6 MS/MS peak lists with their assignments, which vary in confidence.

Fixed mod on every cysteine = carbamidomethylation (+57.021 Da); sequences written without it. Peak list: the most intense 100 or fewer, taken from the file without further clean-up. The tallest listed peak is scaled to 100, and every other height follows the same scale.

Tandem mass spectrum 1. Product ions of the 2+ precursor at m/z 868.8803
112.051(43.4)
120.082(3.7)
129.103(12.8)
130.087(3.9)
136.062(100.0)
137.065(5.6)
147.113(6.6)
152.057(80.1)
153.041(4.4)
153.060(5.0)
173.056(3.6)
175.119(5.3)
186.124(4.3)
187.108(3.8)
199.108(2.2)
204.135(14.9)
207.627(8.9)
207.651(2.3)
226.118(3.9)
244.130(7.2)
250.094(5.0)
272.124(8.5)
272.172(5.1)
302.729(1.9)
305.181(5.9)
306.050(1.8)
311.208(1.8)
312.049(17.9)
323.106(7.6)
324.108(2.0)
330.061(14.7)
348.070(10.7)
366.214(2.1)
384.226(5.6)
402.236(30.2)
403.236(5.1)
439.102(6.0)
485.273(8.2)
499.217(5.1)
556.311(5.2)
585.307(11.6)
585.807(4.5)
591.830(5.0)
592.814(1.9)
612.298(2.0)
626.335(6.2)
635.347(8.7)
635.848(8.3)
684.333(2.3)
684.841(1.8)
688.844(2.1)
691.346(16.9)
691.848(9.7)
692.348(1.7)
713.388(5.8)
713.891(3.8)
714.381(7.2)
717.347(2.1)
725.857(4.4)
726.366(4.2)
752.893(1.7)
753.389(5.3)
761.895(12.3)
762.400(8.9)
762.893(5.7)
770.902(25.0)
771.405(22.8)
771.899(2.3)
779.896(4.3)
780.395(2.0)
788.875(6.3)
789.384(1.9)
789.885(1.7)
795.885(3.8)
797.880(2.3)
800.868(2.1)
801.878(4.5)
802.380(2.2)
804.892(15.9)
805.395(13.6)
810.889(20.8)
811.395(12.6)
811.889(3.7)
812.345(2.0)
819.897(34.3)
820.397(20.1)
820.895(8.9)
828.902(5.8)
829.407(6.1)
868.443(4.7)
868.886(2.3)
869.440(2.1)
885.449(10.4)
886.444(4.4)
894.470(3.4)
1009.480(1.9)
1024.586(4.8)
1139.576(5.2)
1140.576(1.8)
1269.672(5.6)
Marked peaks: 147.113 -> y1 +K, 204.135 -> y2 +G, 305.181 -> y3 +T, 402.236 -> y4 +P, 173.056 -> b2 +DG, 272.124 -> b3 +V, 129.103 -> y1-H2O, 130.087 -> y1-NH3, 186.124 -> y2-H2O, 187.108 -> y2-NH3, 384.226 -> y4-H2O, 485.273 -> y5-H3PO4, 556.311 -> y6-H3PO4, 714.381 -> y8-H3PO4, 1009.480 -> y10-H2O, 684.333 -> y14-H3PO4²⁺, 499.217 -> b6-H3PO4, 612.298 -> b7-H3PO4, 244.130 -> a3, 819.897 -> prec-H3PO4²⁺, 868.886 -> prec²⁺, 403.236 -> y4+i, 684.841 -> y14-H3PO4²⁺+i, 820.397 -> prec-H3PO4²⁺+i, 820.895 -> prec-H3PO4²⁺+2i
Likeliest peptide: DGVSGT[+79.9663]ISKGTAT[+79.9663]PTGK - 0.50; alternatively DGVSGTIS[+79.9663]KGTAT[+79.9663]PTGK - 0.30; alternatively DGVS[+79.9663]GTISKGTAT[+79.9663]PTGK - 0.15
The fragments leave the site open.
Source protein: Uncharacterized protein (NCU04363, Q7RWR7) | Location: 480-496 | Organism: Neurospora crassa

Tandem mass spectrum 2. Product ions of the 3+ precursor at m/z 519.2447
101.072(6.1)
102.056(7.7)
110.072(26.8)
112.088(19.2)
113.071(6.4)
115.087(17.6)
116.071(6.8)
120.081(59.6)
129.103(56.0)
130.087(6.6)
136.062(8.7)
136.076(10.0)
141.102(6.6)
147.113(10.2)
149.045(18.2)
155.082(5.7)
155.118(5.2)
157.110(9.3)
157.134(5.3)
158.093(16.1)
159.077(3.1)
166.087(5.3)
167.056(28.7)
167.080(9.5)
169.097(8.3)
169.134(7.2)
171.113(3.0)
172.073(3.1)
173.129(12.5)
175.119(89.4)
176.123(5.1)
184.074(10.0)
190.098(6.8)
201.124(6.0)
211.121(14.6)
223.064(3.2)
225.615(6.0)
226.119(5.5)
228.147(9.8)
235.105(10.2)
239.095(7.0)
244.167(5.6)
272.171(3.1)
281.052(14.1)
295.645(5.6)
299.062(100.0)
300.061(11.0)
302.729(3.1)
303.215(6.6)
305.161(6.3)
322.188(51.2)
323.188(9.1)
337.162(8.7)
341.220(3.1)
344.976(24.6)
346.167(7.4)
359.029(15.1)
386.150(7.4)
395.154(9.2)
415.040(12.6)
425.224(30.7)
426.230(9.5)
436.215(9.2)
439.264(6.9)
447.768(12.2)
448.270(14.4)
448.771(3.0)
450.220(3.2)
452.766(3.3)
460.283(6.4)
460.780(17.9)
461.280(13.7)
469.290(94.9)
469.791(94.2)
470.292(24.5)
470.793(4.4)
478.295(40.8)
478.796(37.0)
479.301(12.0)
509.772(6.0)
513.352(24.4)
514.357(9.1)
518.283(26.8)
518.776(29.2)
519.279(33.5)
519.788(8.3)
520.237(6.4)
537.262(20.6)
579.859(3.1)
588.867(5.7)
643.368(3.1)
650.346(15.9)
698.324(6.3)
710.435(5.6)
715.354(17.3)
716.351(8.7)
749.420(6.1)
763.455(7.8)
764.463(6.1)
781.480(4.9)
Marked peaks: 175.119 -> y1 +R, 436.215 -> y4 +SSS, 537.262 -> y5 +T, 650.346 -> y6 +I, 749.420 -> y7 +V, 157.110 -> y1-H2O, 158.093 -> y1-NH3, 166.087 -> y3-H2O²⁺, 450.220 -> b4-H3PO4, 225.615 -> b4-H3PO4²⁺, 395.154 -> b7-H2O²⁺, 110.072 -> imm. H, 112.088 -> imm. R-NH3, 176.123 -> y1+i
Likeliest peptide: RSS[+79.9663]HGTTVITSSSR - 0.70; alternatively RS[+79.9663]SHGTTVITSSSR - 0.10; alternatively RSSHGT[+79.9663]TVITSSSR - 0.10; alternatively RSSHGTT[+79.9663]VITSSSR - 0.10
The fragments leave the site open.
Source protein: Transport protein USO1 (NCU03578, Q1K4S8) | Location: 2376-2389 | Organism: Neurospora crassa

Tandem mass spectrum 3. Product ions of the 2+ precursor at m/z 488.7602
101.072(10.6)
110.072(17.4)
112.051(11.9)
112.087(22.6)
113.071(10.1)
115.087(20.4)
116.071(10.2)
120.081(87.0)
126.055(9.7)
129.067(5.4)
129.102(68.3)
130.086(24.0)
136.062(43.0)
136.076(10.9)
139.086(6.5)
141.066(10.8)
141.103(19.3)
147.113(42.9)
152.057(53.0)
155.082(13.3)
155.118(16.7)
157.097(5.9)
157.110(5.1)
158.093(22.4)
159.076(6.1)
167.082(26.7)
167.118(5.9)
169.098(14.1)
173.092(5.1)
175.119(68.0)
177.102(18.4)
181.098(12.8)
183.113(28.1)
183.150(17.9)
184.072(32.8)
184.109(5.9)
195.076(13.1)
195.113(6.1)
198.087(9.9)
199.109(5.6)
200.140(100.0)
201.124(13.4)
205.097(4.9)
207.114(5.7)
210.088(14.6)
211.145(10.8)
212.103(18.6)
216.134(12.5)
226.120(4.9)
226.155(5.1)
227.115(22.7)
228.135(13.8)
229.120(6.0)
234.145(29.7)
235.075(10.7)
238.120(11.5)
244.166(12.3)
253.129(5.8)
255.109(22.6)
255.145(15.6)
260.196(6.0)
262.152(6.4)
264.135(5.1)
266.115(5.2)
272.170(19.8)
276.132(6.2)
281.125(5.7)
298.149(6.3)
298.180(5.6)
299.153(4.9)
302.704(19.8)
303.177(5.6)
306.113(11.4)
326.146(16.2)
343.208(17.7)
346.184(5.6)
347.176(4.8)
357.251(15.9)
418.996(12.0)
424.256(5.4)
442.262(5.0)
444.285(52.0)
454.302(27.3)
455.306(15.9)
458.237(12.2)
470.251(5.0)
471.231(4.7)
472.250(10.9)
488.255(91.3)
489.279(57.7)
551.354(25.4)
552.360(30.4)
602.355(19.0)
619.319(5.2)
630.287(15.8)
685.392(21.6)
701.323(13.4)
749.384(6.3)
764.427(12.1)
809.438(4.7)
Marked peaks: 147.113 -> y1 +K, 234.145 -> y2 +S, 444.285 -> y4 +PL, 602.355 -> y6 +SA, 749.384 -> y7 +M[+15.9949], 228.135 -> b2 +NI, 630.287 -> b6, 129.102 -> y1-H2O, 130.086 -> y1-NH3, 216.134 -> y2-H2O, 685.392 -> y7-CH4SO, 200.140 -> a2, 347.176 -> a3
Likeliest peptide: NIM[+15.9949]SAPLSK - 0.99
Source protein: Ribosomal protein L26 (NCU03565, Q1K4V7) | Location: 29-37 | Organism: Neurospora crassa | Residues the ladder does not order: N1-I2, S4-A5

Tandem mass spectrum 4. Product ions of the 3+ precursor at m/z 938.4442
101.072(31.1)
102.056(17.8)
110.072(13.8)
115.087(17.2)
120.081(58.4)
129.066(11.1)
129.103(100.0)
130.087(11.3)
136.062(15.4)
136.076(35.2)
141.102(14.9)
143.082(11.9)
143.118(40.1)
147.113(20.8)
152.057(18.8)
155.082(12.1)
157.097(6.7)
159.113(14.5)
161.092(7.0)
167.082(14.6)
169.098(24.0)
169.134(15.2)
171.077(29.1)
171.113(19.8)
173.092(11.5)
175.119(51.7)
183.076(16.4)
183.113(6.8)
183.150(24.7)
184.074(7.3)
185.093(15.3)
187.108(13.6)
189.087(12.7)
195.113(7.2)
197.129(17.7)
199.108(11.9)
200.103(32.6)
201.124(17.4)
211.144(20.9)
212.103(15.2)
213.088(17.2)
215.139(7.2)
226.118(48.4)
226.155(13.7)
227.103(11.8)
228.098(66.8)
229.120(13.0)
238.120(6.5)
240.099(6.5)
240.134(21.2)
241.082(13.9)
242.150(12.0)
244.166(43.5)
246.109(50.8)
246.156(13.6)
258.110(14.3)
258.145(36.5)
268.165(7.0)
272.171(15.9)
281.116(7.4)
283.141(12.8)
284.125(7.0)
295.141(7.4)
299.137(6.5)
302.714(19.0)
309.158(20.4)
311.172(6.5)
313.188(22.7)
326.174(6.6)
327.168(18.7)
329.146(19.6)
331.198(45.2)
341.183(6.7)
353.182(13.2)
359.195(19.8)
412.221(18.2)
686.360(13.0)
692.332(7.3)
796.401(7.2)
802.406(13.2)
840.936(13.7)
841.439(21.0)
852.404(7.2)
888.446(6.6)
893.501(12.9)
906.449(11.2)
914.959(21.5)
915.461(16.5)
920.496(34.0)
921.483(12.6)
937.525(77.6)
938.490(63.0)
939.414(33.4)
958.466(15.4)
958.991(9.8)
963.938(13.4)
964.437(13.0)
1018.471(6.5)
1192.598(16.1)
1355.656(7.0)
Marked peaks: 147.113 -> y1 +K, 244.166 -> y2 +P, 1018.471 -> y8, 963.938 -> y16²⁺, 189.087 -> b2 +TS, 246.109 -> b3 +G, 359.195 -> b4 +I, 129.103 -> y1-H2O, 130.087 -> y1-NH3, 226.155 -> y2-H2O, 313.188 -> y3-H3PO4, 157.097 -> y3-H3PO4²⁺, 920.496 -> y8-H3PO4, 1192.598 -> y11-H3PO4, 1355.656 -> y12-H3PO4, 802.406 -> y14-H3PO4²⁺, 914.959 -> y16-H3PO4²⁺, 958.466 -> y17-H3PO4²⁺, 171.077 -> b2-H2O, 228.098 -> b3-H2O, 341.183 -> b4-H2O, 412.221 -> b5-H2O, 161.092 -> a2, 331.198 -> a4, 240.134 -> internal SGI-H2O, 242.150 -> internal GIA, 258.145 -> internal SGI, 283.141 -> internal NAP, 309.158 -> internal PQT-H2O, 327.168 -> internal PQT, 329.146 -> internal AQE, 101.072 -> imm. Q, 102.056 -> imm. E, 120.081 -> imm. F, 136.076 -> imm. Y, 915.461 -> y16-H3PO4²⁺+i, 964.437 -> y16²⁺+i
Likeliest peptide: TSGIAQEISPQTFYSNAPQRPES[+79.9663]PK - 0.90; alternatively TSGIAQEISPQTFYS[+79.9663]NAPQRPESPK - 0.10
The fragments leave the site open.
Source protein: Ubiquitin-like protease family profile domain-containing protein (NCU01366, V5IP91) | Location: 1131-1155 | Organism: Neurospora crassa | Residues the ladder does not order: T1-S2, A5-S9, P10-A17, P18-S23

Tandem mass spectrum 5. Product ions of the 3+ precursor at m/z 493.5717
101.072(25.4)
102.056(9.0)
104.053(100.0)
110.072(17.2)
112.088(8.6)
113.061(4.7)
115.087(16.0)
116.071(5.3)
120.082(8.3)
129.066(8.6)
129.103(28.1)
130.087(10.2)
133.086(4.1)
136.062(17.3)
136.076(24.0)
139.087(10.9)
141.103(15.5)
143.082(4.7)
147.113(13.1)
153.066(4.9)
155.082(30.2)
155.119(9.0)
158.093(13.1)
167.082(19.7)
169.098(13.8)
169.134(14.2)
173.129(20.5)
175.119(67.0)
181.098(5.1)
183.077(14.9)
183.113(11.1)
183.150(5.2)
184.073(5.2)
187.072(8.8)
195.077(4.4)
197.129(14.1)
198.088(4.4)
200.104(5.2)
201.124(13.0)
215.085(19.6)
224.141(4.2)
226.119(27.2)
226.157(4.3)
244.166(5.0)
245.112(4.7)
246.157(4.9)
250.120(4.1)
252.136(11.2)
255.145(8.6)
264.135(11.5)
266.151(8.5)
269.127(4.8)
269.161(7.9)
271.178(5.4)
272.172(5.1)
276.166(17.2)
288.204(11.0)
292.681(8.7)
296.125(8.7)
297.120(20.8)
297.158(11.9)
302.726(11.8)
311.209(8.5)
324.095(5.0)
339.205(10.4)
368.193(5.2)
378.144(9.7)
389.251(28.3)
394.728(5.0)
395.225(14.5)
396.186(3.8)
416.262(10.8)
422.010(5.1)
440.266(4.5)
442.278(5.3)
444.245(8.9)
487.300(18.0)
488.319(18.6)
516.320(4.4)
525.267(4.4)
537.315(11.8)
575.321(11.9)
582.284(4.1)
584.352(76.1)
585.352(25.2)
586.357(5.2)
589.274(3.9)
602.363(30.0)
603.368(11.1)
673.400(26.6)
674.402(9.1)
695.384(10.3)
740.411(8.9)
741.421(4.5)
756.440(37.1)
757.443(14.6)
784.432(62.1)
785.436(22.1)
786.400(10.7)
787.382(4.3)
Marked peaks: 175.119 -> y1 +R, 288.204 -> y2 +L, 416.262 -> y3 +Q, 487.300 -> y4 +A, 584.352 -> y5 +P, 292.681 -> y5²⁺, 143.082 -> b2 +AA, 324.095 -> b3 +T[+79.9663], 158.093 -> y1-NH3, 271.178 -> y2-NH3, 695.384 -> y6-NH3, 226.119 -> b3-H3PO4, 339.205 -> b4-H3PO4, 525.267 -> b6-H3PO4, 582.284 -> b7-H3PO4, 115.087 -> a2, 297.158 -> internal QPA, 101.072 -> imm. Q, 102.056 -> imm. E, 112.088 -> imm. R-NH3, 585.352 -> y5+i, 586.357 -> y5+2i
Likeliest peptide: AAT[+79.9663]IGEGSQPAQLR - 0.90; alternatively AATIGEGS[+79.9663]QPAQLR - 0.10
The fragments leave the site open.
Source protein: Uncharacterized protein (NCU00127, Q7RYK2) | Location: 47-60 | Organism: Neurospora crassa | Residues the ladder does not order: I4-Q9

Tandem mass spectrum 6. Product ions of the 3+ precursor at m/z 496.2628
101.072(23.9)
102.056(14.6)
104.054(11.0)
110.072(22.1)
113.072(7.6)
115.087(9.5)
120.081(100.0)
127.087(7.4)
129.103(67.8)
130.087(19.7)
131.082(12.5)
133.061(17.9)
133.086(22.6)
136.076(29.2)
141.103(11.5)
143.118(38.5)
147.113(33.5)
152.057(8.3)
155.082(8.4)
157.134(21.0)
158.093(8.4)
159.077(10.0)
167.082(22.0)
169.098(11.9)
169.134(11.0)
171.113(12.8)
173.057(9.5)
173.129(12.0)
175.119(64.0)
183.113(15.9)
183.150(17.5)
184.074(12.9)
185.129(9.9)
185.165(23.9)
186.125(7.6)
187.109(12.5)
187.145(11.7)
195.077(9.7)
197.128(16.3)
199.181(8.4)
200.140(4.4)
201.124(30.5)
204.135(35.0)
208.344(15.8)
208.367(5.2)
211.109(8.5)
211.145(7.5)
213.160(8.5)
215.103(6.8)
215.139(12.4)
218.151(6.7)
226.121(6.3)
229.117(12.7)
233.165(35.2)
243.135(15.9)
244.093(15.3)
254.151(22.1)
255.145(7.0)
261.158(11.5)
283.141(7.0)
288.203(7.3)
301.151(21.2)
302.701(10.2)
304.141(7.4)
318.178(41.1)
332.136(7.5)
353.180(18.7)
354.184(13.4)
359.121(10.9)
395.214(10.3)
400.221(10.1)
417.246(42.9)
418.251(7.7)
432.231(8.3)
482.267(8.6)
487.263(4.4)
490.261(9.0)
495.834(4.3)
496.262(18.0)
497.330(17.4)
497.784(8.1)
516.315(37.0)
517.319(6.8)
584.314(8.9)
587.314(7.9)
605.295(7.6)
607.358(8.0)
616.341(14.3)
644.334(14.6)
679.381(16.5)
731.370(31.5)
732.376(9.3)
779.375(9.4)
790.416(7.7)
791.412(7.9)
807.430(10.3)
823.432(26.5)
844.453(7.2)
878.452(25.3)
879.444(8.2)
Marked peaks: 147.113 -> y1 +K, 204.135 -> y2 +G, 318.178 -> y3 +N, 417.246 -> y4 +V, 516.315 -> y5 +V, 159.077 -> b2 +GT, 129.103 -> y1-H2O, 130.087 -> y1-NH3, 186.125 -> y2-H2O, 187.109 -> y2-NH3, 301.151 -> y3-NH3, 400.221 -> y4-NH3, 254.151 -> b3-H2O, 482.267 -> b5-H2O, 131.082 -> a2, 490.261 -> prec-H2O³⁺, 496.262 -> prec³⁺, 244.093 -> internal DGA, 359.121 -> internal DGAD, 102.056 -> imm. E, 418.251 -> y4+i, 517.319 -> y5+i
Likeliest peptide: GTIEVDGADLVVNGK - 0.90
Source protein: Glyceraldehyde-3-phosphate dehydrogenase (gpd-1, P54118) | Location: 57-71 | Organism: Neurospora crassa | Residues the ladder does not order: G1-T2, I3-L10

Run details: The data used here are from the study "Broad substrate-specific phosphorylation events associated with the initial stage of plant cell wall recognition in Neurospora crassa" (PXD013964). Sampled organism(s): Neurospora crassa. Enzymatic digestion was performed using trypsin. Measurements were performed with Q Exactive as the instrument.